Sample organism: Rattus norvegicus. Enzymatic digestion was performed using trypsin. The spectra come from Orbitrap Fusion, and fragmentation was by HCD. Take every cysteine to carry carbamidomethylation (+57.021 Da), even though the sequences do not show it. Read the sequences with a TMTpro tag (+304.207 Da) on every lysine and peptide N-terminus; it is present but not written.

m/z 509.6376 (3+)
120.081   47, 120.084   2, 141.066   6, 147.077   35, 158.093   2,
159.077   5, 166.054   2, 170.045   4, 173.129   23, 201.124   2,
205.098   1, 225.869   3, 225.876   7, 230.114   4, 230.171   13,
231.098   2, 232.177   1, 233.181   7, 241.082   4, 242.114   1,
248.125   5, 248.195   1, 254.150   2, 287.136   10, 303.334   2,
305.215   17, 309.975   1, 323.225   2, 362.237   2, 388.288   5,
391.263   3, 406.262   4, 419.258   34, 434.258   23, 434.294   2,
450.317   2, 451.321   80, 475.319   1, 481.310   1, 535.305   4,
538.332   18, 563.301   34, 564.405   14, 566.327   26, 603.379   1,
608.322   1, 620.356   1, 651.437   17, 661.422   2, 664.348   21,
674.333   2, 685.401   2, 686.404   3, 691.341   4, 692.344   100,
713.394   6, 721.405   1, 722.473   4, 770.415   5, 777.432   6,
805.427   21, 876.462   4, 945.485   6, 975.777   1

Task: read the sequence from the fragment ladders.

The precursor, m/z 509.6376 with charge state 3+, has neutral mass 1525.891 Da.

y series, read from the C-terminus, starting from water plus a proton (19.018):
y1 451.321: +432.303 = K(+304.21)
y2 564.405: +113.084 = L/I
y3 651.437: +87.032 = S
y4 722.473: +71.036 = A
Gap between the last y ion and the whole peptide (MH+): 804.43 = an unassigned stretch

b ladder as read from the N-terminus, with a proton (1.007) as the base:
b1 434.258: +433.251 = E with the terminal +304.21
b2 563.301: +129.043 = E
b3 692.344: +129.043 = E
b4 805.427: +113.083 = L/I
b5 876.462: +71.035 = A
Subtract the last b ion from the whole peptide (MH+, less water): 632.43 = an unassigned stretch

The matching sequence is EEELASLK, which has a calculated mass of 1525.885 Da. Telling L from I takes more than these masses.

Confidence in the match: 0.99
Assignments:
b3+: 692.34
y1+: 451.32
b2+: 563.30
b1+: 434.26
SL-CO internal: 173.13
b4+: 805.43
a3+: 664.35
whole tag: 305.22
y3+: 651.44
y2+: 564.41
AS-H2O internal: 141.07
a4+: 777.43
b6-H2O+: 945.49
AS internal: 159.08
b5+: 876.46
y4+: 722.47
a2+: 535.31
a1+: 406.26
b3-H2O+: 674.33
SL internal: 201.12
y1-NH3+: 434.29